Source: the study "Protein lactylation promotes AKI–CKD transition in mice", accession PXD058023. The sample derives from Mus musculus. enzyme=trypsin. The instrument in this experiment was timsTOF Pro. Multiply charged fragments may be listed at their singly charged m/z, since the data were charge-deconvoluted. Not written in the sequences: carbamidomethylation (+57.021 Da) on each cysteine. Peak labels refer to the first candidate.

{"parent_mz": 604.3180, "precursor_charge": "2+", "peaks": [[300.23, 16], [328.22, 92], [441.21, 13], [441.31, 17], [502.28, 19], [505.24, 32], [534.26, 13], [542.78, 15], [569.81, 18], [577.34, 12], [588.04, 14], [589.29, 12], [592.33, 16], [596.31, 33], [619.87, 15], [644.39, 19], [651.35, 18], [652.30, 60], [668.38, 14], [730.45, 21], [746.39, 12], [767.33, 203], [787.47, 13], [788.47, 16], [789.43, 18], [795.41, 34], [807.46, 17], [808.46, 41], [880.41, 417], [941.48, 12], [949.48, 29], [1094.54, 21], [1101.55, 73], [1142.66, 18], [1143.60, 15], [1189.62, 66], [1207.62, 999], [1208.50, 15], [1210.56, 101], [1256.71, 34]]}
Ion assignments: a2 = 300.23, b2 = 328.22, b3 = 441.31, y5 = 505.24, y6 = 652.30, y7 = 767.33, y8 = 880.41, y9 = 1094.54, prec = 1207.62
Best match: LK[hydroxyisobutyryl]IDFGDSAR, 0.90
Formula: C53H86N14O18
Theoretical neutral mass: 1206.6245 Da
Cleavages seen: 5 of 9
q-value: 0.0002
Stretches of unproven order: G6-R10